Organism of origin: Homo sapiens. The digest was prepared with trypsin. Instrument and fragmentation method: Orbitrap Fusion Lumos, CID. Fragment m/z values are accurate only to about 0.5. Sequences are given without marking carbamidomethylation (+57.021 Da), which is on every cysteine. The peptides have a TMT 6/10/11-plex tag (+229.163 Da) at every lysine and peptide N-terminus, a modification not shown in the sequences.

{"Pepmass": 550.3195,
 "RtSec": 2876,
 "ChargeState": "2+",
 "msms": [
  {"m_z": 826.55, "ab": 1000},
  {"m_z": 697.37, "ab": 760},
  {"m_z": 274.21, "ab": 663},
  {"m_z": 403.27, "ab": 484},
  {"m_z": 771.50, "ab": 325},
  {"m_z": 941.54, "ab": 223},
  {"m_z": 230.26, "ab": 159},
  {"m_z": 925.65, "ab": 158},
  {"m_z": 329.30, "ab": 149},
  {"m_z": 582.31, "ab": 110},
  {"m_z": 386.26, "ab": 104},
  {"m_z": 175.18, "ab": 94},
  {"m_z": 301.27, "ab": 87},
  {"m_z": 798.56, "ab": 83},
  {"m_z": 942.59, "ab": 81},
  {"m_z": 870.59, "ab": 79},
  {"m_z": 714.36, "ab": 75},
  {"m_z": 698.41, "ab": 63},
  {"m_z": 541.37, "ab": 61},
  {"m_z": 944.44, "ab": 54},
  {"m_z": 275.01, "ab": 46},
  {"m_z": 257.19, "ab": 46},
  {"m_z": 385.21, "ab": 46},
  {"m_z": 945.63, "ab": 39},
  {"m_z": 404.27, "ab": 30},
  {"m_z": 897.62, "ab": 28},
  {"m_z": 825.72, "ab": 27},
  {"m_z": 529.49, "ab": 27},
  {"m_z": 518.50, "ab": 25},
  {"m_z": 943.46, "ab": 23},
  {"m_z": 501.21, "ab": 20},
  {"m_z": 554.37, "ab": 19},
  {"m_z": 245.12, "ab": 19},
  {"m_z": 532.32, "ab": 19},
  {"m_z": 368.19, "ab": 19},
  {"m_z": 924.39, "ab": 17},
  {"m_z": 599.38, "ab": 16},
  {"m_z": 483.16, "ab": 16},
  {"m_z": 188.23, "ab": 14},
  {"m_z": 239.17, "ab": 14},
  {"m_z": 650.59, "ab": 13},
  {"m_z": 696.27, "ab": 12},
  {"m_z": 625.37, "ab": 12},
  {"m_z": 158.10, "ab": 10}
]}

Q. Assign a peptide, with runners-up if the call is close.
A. VGPVDEVR
Probability correct: 0.99

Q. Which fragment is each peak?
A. y1+ = 175.18 | y2-NH3+ = 257.19 | y2+ = 274.21 | a1+ = 301.27 | b1+ = 329.30 | y3-H2O+ = 385.21 | b2+ = 386.26 | y3+ = 403.27 | y3+ 13C = 404.27 | y4+ = 518.50 | p-H2O++ = 541.37 | b4+ = 582.31 | b5+ = 697.37 | b5+ 13C = 698.41 | y6+ = 714.36 | y7+ = 771.50 | a6+ = 798.56 | b6+ = 826.55 | a7+ = 897.62 | b7+ = 925.65

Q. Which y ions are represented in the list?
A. y1, y2, y3, y4, y6 and y7.

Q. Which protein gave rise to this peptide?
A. Cathepsin D (CTSD, P07339), residues 302 to 309.